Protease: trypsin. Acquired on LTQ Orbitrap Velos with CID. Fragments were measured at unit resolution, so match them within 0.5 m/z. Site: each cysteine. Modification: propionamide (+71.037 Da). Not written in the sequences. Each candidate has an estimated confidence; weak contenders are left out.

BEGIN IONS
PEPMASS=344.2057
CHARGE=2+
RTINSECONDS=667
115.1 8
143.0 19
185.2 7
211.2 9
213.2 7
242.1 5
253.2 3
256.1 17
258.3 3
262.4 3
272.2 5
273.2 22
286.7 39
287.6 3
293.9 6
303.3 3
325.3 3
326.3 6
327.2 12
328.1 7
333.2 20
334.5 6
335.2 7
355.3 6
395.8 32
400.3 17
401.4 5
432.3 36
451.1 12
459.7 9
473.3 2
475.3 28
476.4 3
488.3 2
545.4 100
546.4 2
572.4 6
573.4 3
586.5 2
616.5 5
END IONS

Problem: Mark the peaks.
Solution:
y3	333.2
y4	432.3
y5	545.4
y5²⁺	273.2
y6	616.5
b2	143.0
b3	256.1
b4	355.3
a2	115.1
a4	327.2
y5 M+1	546.4

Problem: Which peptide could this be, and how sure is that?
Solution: AALVADK, 0.99

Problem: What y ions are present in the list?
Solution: y3, y4, y5 and y6.